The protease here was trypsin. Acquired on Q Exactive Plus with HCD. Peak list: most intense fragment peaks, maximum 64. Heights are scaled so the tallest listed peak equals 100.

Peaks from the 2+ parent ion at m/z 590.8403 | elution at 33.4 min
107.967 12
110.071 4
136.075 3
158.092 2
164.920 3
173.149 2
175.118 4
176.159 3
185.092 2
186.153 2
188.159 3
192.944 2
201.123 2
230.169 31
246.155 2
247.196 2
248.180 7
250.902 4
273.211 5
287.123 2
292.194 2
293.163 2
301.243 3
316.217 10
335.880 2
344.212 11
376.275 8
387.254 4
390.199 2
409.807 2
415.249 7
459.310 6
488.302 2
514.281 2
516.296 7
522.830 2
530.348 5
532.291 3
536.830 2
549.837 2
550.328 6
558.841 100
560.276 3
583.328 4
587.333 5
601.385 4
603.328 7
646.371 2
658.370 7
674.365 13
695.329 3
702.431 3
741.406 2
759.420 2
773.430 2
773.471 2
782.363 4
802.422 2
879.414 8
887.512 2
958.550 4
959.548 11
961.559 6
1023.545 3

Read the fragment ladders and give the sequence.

Since the precursor at m/z 590.8403 has charge 2+, its neutral mass is 1179.666 Da.

Reading the b ions from the N-terminus, with a proton (1.007) as the start:
b1 344.212: +343.205 = N with the terminal +229.16
b2 415.249: +71.037 = A
b3 516.296: +101.047 = T
b4 587.333: +71.037 = A
b5 658.370: +71.037 = A
Delta (MH+ - H2O - last b): 504.29 = tentatively K(+229.16) + M(+15.99), order unknown

Sequence with mass gaps: (+229.16)-NATAA(504.29 Da).

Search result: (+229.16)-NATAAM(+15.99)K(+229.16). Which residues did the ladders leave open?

M(+15.99)K(+229.16) accounts for the 504.29 gap (calc. 504.293).
Whole peptide: calculated 1179.669 Da, measured 1179.666.

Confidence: almost certain, 99%
Ion assignments:
230.17,whole tag
316.22,a1
344.21,b1
376.28,y1
387.25,a2
415.25,b2
459.31,y2-CH4SO
488.30,a3
516.30,b3
530.35,y3-CH4SO
558.84,precursor-CH4SO++
587.33,b4
601.39,y4-CH4SO
658.37,b5
702.43,y5-CH4SO
741.41,b6-CH4SO
773.47,y6-CH4SO